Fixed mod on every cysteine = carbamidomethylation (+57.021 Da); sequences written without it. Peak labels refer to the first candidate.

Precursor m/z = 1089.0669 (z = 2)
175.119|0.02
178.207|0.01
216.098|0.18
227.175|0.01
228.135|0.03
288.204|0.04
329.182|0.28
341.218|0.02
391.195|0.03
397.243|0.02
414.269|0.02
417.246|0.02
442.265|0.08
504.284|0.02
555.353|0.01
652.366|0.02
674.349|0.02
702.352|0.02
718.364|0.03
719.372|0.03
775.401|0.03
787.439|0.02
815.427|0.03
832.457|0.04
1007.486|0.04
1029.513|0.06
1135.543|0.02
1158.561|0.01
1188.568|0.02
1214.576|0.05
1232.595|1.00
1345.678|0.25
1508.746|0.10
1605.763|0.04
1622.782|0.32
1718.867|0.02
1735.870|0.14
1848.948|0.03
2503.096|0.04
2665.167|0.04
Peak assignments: 175.12 (y(1) +R); 288.20 (y(2) +I); 417.25 (y(3) +E); 674.35 (y(5) +QE); 775.40 (y(6) +T); 1007.49 (y(8) +TM); 1135.54 (y(9) +Q); 1232.60 (y(10) +P); 1345.68 (y(11) +L); 1508.75 (y(12) +Y); 1622.78 (y(13) +N); 1735.87 (y(14) +I); 1848.95 (y(15) +I); 216.10 (b(2) +TN); 329.18 (b(3) +L); 442.27 (b(4) +I); 555.35 (b(5) +I); 832.46 (b(7) +NY); 1214.58 (y(10)-H2O); 1605.76 (y(13)-NH3); 652.37 (b(6)-NH3); 815.43 (b(7)-NH3); 414.27 (a(4)); 227.18 (int(LI)); 228.14 (int(NL)); 341.22 (int(NLI)); 391.20 (int(INY)); 504.28 (int(IINY))
Interpretation: TNLIINYLPQTMTQEEIR 0.99
Modified residues: none; Chemical formula: C95H157N25O31S; Calculated mass: 2176.1198 Da; Error: -0.3 ppm; Intensity explained: 90%; Residues the ladder does not order: T1-N2, T11-M12, Q14-E15

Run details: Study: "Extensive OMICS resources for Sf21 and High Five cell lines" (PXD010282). Species in the dataset: Spodoptera frugiperda and Trichoplusia ni. Conditions of this sample: strain: High Five; material: cells; extract: tryptic peptides, high pH reversed-phase prefractionated; method: MaxQuant Andromeda peak list, HCD FTMS. The proteins were cleaved with trypsin. Processing: isotope clusters collapsed and converted to charge 1; other peaks left as measured.